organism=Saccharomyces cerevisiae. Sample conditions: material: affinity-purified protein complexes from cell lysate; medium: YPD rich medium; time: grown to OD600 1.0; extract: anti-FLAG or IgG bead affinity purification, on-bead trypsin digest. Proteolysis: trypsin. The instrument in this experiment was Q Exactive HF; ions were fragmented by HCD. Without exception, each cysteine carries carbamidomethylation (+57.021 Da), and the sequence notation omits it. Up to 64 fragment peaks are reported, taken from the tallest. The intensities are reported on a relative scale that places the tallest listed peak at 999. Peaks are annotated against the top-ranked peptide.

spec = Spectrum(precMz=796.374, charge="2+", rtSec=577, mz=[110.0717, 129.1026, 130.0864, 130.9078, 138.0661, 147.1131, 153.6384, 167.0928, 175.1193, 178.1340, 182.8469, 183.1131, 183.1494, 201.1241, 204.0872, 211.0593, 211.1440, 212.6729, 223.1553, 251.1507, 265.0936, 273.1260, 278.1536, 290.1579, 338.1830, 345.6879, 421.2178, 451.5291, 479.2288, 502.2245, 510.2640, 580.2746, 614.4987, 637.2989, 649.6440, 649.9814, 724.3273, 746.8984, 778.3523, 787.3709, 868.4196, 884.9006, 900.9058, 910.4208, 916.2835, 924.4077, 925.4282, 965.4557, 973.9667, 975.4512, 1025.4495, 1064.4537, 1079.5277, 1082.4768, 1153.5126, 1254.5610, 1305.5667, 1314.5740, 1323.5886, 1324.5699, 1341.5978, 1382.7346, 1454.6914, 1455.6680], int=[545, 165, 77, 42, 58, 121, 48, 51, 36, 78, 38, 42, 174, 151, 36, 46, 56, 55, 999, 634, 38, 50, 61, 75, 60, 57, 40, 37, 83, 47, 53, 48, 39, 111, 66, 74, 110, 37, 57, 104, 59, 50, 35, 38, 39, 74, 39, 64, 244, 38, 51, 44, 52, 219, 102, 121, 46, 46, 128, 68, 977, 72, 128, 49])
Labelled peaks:
ion	m/z
a2	223.16
y14	1341.60
b2	251.15
Imm-H	110.07
y11	1082.48
y1-H2O	129.10
internal-IS	201.12
y14-H2O	1323.59
y15	1454.69
y13	1254.56
y1	147.11
y6	637.30
y7	724.33
precursor-H2O++	787.37
y12	1153.51
y4	479.23
y1-NH3	130.09
y9	924.41
y14-NH3	1324.57
y2	278.15
b3	338.18
b9	868.42
b5	510.26
y10	1025.45
y5	580.27
b14	1314.57
y11-H2O	1064.45
internal-IS-H2O	183.11
b4-H2O	421.22
Candidate peptides:
1. HISTAGTEASGTSNMK (confident, 99%)
Mods: none
Molecular formula: C63H106N20O26S
Monoisotopic mass: 1590.7308 Da
Matched intensity: 72%
Bond coverage: 13 of 15
Source protein: Glycogen phosphorylase (GPH1, P06738)
Position in protein: 736-751
Species: Saccharomyces cerevisiae
Neutral mass: 1590.733 Da
Peptide ends: one end was not made by the enzyme